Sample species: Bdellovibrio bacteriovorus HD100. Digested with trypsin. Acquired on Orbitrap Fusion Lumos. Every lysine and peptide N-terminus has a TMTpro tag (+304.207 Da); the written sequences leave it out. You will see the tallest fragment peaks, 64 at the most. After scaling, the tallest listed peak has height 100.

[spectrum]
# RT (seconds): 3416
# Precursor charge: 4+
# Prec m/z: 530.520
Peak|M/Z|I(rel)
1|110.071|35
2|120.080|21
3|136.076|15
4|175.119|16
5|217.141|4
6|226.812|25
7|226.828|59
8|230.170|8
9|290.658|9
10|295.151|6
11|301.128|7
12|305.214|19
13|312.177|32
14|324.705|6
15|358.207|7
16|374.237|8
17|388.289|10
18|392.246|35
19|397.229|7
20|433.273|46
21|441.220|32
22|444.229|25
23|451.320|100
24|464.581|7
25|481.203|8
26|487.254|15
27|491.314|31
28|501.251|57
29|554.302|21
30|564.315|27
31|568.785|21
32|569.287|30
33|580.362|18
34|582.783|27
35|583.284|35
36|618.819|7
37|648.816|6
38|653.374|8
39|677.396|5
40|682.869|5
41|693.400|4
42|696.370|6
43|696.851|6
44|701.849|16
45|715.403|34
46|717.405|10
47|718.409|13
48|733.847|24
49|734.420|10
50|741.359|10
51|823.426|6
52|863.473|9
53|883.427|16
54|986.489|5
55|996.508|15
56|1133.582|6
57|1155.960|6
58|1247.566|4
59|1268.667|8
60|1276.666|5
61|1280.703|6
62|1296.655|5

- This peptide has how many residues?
  It contains 15 residues.

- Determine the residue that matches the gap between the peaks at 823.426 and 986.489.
  The spacing of 163.063 matches tyrosine (Y), whose residue mass is 163.063.

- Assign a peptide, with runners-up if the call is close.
  SVM[Oxidation]GQYHLDDVLEHR
Certainty: 99%

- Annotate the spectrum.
  175.119 -> y1 +R; 312.177 -> y2 +H; 441.220 -> y3 +E; 554.302 -> y4 +L; 653.374 -> y5 +V; 883.427 -> y7 +DD; 295.151 -> y7³⁺; 996.508 -> y8 +L; 1133.582 -> y9 +H; 648.816 -> y10²⁺ +Y; 741.359 -> y12²⁺ +GQ; 392.246 -> b1 +S; 491.314 -> b2 +V; 823.426 -> b5 +M[Oxidation]GQ; 986.489 -> b6 +Y; 618.819 -> b8²⁺ +HL; 733.847 -> b10²⁺ +DD; 481.203 -> int(HLDD); 110.071 -> imm. H; 136.076 -> imm. Y; 305.214 -> whole tag